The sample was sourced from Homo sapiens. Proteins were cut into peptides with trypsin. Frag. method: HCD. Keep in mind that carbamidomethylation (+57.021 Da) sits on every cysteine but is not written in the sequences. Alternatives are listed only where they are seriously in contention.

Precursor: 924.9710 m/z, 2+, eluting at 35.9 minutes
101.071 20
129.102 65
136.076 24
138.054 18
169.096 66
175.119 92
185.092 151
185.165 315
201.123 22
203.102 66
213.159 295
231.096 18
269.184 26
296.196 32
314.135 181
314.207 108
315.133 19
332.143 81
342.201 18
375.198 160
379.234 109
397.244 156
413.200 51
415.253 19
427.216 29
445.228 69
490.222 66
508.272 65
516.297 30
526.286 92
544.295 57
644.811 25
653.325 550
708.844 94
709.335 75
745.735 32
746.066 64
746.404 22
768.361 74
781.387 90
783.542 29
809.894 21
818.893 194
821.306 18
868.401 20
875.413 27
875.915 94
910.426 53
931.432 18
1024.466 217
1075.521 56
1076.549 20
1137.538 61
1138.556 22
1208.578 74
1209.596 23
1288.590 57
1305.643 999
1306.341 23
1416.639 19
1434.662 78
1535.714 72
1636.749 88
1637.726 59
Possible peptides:
1. LVTTEPAINEKYDAER	0.99
Theoretical neutral mass: 1847.9265 Da
Precursor mass error: +0.5 ppm
Protein match: Kinesin-like protein KIF9 (KIF9, Q9HAQ2)
Position in protein: 339-354
Neutral mass: 1847.927 Da
Order not fixed by the main ion series: L1-V2, K11-Y12, A14-E15
Fragment ions: imm Y at 136.08 | int. PA at 169.10 | y1 at 175.12 | int. TT-H2O at 185.09 | a2 at 185.17 | int. VT at 201.12 | int. TT at 203.10 | b2 at 213.16 | int. TE at 231.10 | b3-H2O at 296.20 | int. TTE-H2O at 314.14 | b3 at 314.21 | int. TTE at 332.14 | y3 at 375.20 | b4-H2O at 397.24 | b4 at 415.25 | y4 at 490.22 | a5 at 516.30 | b5-H2O at 526.29 | b5 at 544.30 | y11-NH3²⁺ at 644.81 | y11²⁺ at 653.33 | y12-H2O²⁺ at 708.84 | y12-NH3²⁺ at 709.34 | y13²⁺ at 768.36 | y6 at 781.39 | y14-H2O²⁺ at 809.89 | y14²⁺ at 818.89 | y7 at 910.43 | y8 at 1024.47 | y9 at 1137.54 | y10 at 1208.58 | y11 at 1305.64 | y12 at 1434.66 | y13 at 1535.71 | y14 at 1636.75